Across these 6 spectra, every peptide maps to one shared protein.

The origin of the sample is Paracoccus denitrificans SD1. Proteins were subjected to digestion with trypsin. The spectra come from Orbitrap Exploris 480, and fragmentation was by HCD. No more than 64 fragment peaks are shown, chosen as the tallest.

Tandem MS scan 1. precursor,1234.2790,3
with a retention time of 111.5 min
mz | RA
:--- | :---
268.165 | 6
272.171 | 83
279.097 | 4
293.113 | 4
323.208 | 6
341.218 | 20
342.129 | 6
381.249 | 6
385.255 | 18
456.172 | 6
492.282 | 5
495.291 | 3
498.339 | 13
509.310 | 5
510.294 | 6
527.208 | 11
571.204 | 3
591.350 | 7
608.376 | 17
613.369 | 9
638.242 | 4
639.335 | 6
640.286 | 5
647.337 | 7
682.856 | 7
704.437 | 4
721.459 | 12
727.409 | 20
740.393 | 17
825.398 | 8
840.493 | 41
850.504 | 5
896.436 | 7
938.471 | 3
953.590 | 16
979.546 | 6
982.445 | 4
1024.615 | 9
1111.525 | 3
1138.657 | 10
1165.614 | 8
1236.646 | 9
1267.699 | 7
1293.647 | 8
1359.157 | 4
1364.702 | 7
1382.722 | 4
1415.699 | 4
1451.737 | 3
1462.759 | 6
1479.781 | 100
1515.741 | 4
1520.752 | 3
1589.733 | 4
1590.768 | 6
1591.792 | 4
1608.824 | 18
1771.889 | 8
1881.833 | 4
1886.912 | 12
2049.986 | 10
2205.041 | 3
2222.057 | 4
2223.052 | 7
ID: QVIPAVIEEGEAGASSLYDYEPDENAILNDLLPR [0.99]
Assigned peaks:
1479.78  y13+
272.17  y2+
840.49  y7+
727.41  y6+
341.22  b3+
1608.82  y14+
385.26  y3+
740.39  y13++
608.38  b6+
498.34  y4+
1886.91  y16+
721.46  b7+
527.21  PDENA internal
2049.99  y17+
1138.66  y10+
613.37  y5+
1236.65  b12+
1024.62  y9+
1771.89  y15+
1165.61  b11+
682.86  y12-H2O++
591.35  b6-NH3+
1267.70  y11+
1364.70  b14+
2223.05  b21+ M+1
979.55  b9+
381.25  VIPA internal
510.29  PAVIE internal
268.17  PAV internal
456.17  PDEN internal
342.13  EPD internal
639.34  PAVIEE internal
323.21  b3-H2O+
1462.76  y13-NH3+
509.31  b5+
850.50  b8+
492.28  b5-NH3+
1591.79  y14-NH3+
1382.72  y12+
704.44  b7-NH3+
2222.06  b21+
293.11  YE internal
279.10  YD internal
1520.75  b16-H2O+
1451.74  b15+
2205.04  b21-NH3+
571.20  YDYE internal

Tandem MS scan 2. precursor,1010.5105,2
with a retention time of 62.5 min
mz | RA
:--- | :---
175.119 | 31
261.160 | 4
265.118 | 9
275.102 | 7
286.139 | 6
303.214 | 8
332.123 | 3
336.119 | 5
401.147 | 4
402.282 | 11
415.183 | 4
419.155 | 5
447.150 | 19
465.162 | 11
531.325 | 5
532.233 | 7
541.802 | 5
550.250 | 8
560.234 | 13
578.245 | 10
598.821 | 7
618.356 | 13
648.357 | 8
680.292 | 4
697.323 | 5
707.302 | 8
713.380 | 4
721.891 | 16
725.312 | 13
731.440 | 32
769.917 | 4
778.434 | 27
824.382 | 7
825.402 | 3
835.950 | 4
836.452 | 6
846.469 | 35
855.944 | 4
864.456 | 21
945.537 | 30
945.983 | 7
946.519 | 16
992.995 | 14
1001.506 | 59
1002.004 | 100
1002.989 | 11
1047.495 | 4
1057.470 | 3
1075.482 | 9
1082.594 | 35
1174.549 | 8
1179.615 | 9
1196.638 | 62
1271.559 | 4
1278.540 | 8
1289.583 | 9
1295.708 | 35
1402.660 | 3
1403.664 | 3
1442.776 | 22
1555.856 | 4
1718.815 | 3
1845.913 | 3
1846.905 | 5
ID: EYGDLFVNHVDLSEVKR [0.99]
Assigned peaks:
1002.00  parent-NH3++
1196.64  y10+
1001.51  parent-H2O++
846.47  y7+
1295.71  y11+
1082.59  y9+
731.44  y6+
175.12  y1+
945.54  y8+
778.43  y13++
1442.78  y12+
864.46  y15++
447.15  b4-H2O+
721.89  y12++
725.31  b6+
618.36  y5+
560.23  b5-H2O+
465.16  b4+
402.28  y3+
578.25  b5+
1289.58  b11+
265.12  a2+
1075.48  b9+
1179.62  y10-NH3+
648.36  y11++
550.25  a5+
303.21  y2+
1174.55  b10+
707.30  b6-H2O+
824.38  b7+
598.82  y10++
945.98  y16++
275.10  b2-H2O+
836.45  y14++ M+1
286.14  GDL internal
336.12  YGD internal
1846.91  b16+ M+1
531.33  y4+
541.80  y9++
697.32  a6+
1271.56  b11-H2O+
835.95  y14++
261.16  LF internal
855.94  y15-NH3++
1047.50  a9+
1555.86  y13+
713.38  y12-NH3++
769.92  y13-NH3++
1845.91  b16+
1403.66  b12+ M+1
1402.66  b12+
332.12  b3-H2O+
1057.47  b9-H2O+

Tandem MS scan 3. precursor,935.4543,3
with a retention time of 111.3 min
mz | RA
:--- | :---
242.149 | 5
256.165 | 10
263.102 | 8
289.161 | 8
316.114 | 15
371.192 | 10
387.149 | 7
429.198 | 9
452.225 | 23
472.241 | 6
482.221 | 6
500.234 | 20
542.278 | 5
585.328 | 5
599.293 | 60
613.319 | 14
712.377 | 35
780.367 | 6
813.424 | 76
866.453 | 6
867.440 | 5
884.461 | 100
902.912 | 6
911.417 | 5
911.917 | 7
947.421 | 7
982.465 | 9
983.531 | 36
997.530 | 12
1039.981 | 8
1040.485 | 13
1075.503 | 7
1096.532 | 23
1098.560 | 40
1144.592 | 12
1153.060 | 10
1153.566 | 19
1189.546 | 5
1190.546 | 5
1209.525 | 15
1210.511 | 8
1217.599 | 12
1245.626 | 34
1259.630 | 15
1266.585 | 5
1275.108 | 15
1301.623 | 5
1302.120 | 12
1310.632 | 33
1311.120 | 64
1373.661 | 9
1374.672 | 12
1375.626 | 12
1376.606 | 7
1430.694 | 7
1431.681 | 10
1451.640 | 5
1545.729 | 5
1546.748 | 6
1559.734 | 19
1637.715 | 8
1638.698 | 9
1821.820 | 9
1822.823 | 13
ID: AIADEILDRFDNGEFDVATLFYNR [0.99]
Assigned peaks:
884.46  y7+
813.42  y6+
599.29  y4+
1098.56  y9+
983.53  y8+
712.38  y5+
1245.63  y10+
1310.63  y22++
452.23  y3+
1096.53  y18++
500.23  b5+
1153.57  y19++ M+1
1559.73  b14+
1275.11  y21++
1259.63  b11+
316.11  ADE internal
613.32  b6+
1822.82  b16+ M+1
1040.49  y17++ M+1
1374.67  y11+
1302.12  y22-H2O++ M+1
1217.60  y20++
1144.59  b10+
997.53  b9+
1431.68  y12+
256.17  b3+
1153.06  y19++
371.19  b4+
1821.82  b16+
429.20  IADE internal
1373.66  b12+
982.47  y16++
263.10  FD internal
1039.98  y17++
289.16  y2+
911.92  b16++ M+1
1430.69  b13+
780.37  b14++
866.45  y7-H2O+
902.91  b16-NH3++
472.24  a5+
482.22  b5-H2O+
1266.59  y21-NH3++
911.42  b16++
1545.73  y13+
867.44  y7-NH3+
1301.62  y22-H2O++

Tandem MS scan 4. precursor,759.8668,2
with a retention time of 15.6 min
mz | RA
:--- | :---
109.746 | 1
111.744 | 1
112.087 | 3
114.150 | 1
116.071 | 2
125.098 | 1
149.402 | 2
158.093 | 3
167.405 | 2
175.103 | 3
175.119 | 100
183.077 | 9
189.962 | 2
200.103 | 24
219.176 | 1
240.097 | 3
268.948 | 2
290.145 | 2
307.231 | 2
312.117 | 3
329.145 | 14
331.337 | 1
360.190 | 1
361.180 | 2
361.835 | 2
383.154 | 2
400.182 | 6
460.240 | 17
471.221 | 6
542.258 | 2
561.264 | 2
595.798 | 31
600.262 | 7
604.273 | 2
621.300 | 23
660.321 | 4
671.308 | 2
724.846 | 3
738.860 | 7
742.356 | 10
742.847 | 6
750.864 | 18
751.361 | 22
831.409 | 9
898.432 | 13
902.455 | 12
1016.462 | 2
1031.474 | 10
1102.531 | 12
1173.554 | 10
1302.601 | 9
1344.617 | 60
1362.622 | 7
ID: AQEAAEAARPYADR [0.99]
Assigned peaks:
175.12  y1+
1344.62  b13+
595.80  y11++
200.10  b2+
621.30  y5+
751.36  parent-NH3++
750.86  parent-H2O++
460.24  y8++
329.15  b3+
898.43  b9+
902.46  y8-NH3+
1102.53  y10-NH3+
1173.55  y11-NH3+
831.41  y7-NH3+
1302.60  y12-NH3+
183.08  b2-NH3+
600.26  b6+
471.22  b5+
400.18  b4+
660.32  y12++
112.09  Imm-R-NH3
158.09  y1-NH3+
312.12  b3-NH3+
604.27  y5-NH3+
361.18  y3+
383.15  b4-NH3+
290.15  y2+

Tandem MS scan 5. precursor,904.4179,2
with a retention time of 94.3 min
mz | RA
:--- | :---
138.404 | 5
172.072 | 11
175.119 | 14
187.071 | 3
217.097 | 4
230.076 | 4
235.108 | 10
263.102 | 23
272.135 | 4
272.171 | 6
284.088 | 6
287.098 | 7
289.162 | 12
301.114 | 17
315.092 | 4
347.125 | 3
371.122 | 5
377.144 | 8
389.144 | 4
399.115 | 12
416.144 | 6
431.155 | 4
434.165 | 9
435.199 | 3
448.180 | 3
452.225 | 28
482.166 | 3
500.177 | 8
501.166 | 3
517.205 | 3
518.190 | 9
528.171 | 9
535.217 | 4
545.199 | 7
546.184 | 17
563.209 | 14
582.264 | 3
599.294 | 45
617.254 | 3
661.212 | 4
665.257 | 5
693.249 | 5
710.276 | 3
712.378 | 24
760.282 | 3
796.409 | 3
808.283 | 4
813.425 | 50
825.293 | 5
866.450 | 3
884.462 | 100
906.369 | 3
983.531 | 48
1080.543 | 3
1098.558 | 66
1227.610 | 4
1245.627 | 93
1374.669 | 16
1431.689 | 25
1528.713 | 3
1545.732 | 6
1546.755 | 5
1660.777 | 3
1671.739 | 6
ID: FDNGEFDVATLFYNR [0.99]
Assigned peaks:
884.46  y7+
1245.63  y10+
1098.56  y9+
813.43  y6+
983.53  y8+
599.29  y4+
452.23  y3+
1431.69  y12+
712.38  y5+
263.10  b2+
546.18  b5-NH3+
301.11  NGE internal
1374.67  y11+
563.21  b5+
175.12  y1+
289.16  y2+
172.07  NG internal
235.11  a2+
434.17  b4+
377.14  b3+
545.20  b5-H2O+
287.10  DNG internal
416.14  DNGE internal
1545.73  y13+
693.25  b6-NH3+
808.28  b7-NH3+
230.08  DN internal
1227.61  y10-H2O+
535.22  a5+
272.14  y2-NH3+
448.18  NGEF internal
187.07  GE internal
866.45  y7-H2O+
1080.54  y9-H2O+
435.20  y3-NH3+
1528.71  y13-NH3+
710.28  b6+
582.26  y4-NH3+
906.37  b8-H2O+

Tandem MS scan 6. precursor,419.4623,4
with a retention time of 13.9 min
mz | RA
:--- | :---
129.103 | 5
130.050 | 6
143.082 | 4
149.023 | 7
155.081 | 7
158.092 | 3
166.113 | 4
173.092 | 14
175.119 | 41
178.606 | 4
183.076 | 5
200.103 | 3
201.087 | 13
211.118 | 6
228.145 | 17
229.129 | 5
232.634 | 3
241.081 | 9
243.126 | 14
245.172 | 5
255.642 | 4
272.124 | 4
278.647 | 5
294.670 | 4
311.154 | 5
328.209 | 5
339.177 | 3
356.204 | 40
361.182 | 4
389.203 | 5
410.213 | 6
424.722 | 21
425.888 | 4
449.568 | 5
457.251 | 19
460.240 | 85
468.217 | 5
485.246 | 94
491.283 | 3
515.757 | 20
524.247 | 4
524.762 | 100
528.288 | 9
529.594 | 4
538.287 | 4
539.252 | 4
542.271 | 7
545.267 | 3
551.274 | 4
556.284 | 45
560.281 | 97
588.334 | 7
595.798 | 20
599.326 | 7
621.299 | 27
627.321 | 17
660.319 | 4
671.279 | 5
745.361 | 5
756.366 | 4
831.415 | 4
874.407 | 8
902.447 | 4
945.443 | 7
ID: RAQEAAEAARPYADR [0.99]
Assigned peaks:
524.76  y9++
560.28  y10++
485.25  b4+
460.24  y8++
556.28  b5+
175.12  y1+
356.20  b3+
621.30  y5+
424.72  y7++
595.80  y11++
515.76  y9-H2O++
457.25  a4+
228.15  b2+
627.32  b6+
173.09  EA-CO internal
243.13  b4++
201.09  EA internal
528.29  a5+
599.33  a6+
211.12  b2-NH3+
328.21  a3+
183.08  EA-H2O internal
389.20  y6++
278.65  b5++
311.15  y5++
468.22  b4-NH3+
361.18  y3+
660.32  y12++
178.61  b3++
539.25  b5-NH3+
272.12  EAA internal
551.27  y10-H2O++
756.37  b7+
902.45  y8-NH3+
143.08  AA internal
524.25  y4+
831.42  y7-NH3+
158.09  y1-NH3+
339.18  b3-NH3+
200.10  AQ internal

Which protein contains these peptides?
ATP synthase gamma chain (atpG, A1B8N9).

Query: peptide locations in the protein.
RAQEAAEAARPYADR (34-48), AQEAAEAARPYADR (35-48), EYGDLFVNHVDLSEVKR (132-148), AIADEILDRFDNGEFDVATLFYNR (156-179), FDNGEFDVATLFYNR (165-179), QVIPAVIEEGEAGASSLYDYEPDENAILNDLLPR (192-225).

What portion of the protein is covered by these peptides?
90 of its 290 residues (31%).